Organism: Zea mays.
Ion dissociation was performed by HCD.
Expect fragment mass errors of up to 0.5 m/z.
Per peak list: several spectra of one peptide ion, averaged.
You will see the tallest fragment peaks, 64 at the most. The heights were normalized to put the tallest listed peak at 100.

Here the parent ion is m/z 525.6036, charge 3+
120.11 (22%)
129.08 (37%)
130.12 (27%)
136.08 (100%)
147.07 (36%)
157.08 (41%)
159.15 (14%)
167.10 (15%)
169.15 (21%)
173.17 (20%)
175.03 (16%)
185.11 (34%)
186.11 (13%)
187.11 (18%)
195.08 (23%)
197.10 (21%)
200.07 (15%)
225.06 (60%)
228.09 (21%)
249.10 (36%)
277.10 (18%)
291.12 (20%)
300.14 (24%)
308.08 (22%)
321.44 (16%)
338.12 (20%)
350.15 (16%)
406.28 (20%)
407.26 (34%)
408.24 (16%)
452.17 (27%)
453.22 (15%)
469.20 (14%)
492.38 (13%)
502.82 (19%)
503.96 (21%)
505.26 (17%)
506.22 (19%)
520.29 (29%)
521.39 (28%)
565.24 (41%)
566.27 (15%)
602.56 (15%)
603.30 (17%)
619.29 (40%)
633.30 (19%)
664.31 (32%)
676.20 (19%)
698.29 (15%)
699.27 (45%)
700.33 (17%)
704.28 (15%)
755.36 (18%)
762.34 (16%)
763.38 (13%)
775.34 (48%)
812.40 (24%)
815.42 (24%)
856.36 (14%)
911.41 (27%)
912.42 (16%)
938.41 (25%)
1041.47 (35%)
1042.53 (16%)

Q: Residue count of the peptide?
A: Number of residues: 16.

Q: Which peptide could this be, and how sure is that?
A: LADAYGGATGPHFAVK (confidence 99%)

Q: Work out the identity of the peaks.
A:
- imm(F), 120.11
- y1-H2O, 129.08
- imm(Y), 136.08
- y1, 147.07
- a2, 157.08
- y3 2+, 159.15
- b2-H2O, 167.10
- b2, 185.11
- y2-H2O, 228.09
- b3, 300.14
- y12 2+, 603.30
- y6, 698.29
- y7, 755.36
- y8, 856.36
- y11, 1041.47
- y11 iso1, 1042.53

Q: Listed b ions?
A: b2 and b3.

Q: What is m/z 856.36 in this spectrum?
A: m/z 856.36 is y8: the last 8 residues (TGPHFAVK), charge 1+.